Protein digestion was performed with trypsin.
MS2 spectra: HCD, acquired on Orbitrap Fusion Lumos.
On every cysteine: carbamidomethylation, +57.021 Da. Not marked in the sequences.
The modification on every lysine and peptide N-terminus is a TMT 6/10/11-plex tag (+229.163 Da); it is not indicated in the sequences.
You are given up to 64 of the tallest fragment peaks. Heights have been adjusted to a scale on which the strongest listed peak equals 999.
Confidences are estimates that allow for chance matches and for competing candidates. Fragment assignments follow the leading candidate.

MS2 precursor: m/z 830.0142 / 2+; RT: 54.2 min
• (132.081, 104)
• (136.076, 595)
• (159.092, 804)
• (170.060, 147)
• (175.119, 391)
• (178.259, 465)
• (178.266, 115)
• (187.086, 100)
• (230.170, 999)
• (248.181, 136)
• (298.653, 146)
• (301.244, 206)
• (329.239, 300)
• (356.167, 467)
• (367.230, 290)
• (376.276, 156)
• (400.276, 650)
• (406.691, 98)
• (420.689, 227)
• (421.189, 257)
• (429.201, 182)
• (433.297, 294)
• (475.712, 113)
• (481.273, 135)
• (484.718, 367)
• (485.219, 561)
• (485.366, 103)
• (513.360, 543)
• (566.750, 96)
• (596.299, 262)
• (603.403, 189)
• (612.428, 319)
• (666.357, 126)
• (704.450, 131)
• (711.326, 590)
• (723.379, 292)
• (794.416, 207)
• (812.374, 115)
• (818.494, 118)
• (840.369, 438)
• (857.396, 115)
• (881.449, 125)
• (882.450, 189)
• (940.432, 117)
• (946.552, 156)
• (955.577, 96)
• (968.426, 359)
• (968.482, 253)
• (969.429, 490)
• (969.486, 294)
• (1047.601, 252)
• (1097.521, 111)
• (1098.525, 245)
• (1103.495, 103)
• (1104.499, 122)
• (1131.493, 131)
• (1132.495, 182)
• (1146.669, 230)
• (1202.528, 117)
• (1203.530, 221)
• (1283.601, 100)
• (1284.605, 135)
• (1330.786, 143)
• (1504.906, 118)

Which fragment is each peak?
376.276: y1, 433.297: y2, 603.403: y4, 704.450: y5, 818.494: y6, 946.552: y8, 1047.601: y9, 1146.669: y10, 1330.786: y12, 329.239: b1, 400.276: b2, 513.360: b3, 612.428: b4, 955.577: b8, 301.244: a1, 485.366: a3, 230.170: whole tag

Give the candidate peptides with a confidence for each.
VAIVTGANTGIGK - 0.99

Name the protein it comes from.
NADP-retinol dehydrogenase (H671_5g13949, A0A061I382), residues 40 to 52 (not unique: other genes encoding it, 2).

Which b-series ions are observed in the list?
b1, b2, b3, b4 and b8.